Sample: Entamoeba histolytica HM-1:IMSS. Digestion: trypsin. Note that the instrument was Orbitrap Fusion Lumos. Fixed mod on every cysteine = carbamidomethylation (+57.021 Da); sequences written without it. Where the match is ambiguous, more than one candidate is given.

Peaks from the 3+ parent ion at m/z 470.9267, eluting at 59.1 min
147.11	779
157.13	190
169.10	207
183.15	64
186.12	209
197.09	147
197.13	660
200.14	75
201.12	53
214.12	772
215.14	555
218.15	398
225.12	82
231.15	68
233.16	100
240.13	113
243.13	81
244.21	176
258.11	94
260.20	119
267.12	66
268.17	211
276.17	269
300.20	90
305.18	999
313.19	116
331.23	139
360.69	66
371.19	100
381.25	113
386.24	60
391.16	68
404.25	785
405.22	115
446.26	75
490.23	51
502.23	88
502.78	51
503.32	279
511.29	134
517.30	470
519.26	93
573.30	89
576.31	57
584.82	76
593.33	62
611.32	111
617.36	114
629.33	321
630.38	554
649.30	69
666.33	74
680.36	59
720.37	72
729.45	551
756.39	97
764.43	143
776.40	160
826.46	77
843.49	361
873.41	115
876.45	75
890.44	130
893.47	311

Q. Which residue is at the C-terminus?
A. Residue: lysine (K).

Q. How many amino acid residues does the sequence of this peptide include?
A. 12 residues long.

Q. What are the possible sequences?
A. EIFKEFNVVSAK
Match probability: 99%

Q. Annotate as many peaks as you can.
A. 147.11 = y1 | 218.15 = y2 | 305.18 = y3 | 404.25 = y4 | 503.32 = y5 | 617.36 = y6 | 764.43 = y7 | 893.47 = y8 | 511.29 = y9++ | 584.82 = y10++ | 243.13 = b2 | 200.14 = y2-H2O | 201.12 = y2-NH3 | 386.24 = y4-H2O | 876.45 = y8-NH3 | 502.78 = y9-NH3++ | 576.31 = y10-NH3++ | 225.12 = b2-H2O | 629.33 = b5-H2O | 776.40 = b6-H2O | 890.44 = b7-H2O | 215.14 = a2 | 276.17 = int(FK) | 391.16 = int(EFN) | 490.23 = int(EFNV) | 519.26 = int(KEFN)
Probably mixed in: VNVLADALK/2 at m/z 471.79, with 214.12 = b2 | 260.20 = y2 | 313.19 = b3 | 331.23 = y3 | 446.26 = y4 | 517.30 = y5 | 630.38 = y6 | 729.45 = y7 | 843.49 = y8